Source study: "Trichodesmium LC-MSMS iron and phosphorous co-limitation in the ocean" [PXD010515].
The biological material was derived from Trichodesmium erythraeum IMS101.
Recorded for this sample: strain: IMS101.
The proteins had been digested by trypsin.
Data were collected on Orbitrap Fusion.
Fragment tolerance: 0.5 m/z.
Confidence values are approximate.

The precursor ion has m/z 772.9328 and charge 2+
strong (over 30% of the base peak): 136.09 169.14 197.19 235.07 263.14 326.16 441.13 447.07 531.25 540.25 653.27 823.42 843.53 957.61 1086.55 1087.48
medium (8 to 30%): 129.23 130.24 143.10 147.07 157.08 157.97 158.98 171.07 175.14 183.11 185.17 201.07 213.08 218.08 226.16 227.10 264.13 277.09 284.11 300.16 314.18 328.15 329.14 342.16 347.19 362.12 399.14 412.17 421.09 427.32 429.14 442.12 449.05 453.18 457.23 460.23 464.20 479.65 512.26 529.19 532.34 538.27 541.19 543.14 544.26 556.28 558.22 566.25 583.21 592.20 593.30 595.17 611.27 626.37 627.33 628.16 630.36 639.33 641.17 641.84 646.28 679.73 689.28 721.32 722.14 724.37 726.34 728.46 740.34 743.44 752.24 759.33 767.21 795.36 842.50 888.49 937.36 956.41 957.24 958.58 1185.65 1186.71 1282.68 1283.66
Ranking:
1. VYPVEDVLVAIEAK [0.99]
PTMs: none
Chemical formula: C72H117N15O22
Precursor mass error: +0.8 ppm
Explained intensity: 37%
Species: Trichodesmium erythraeum
Ion assignments:
mz,ion
263.14,b2
136.09,immonium Y
1086.55,y10
441.13,b4-H2O
235.07,a2
531.25,y5
1087.48,y10 13C
957.61,y9
329.14,y3-H2O
218.08,y2
630.36,y6
1282.68,y12
147.07,y1
842.50,y8
743.44,y7
347.19,y3
1185.65,y11
1186.71,y11 13C
201.07,y2-NH3
532.34,y5 13C
460.23,y4
1283.66,y12 13C
641.84,y12++
442.12,b4-H2O 13C
958.58,y9 13C
342.16,b3-H2O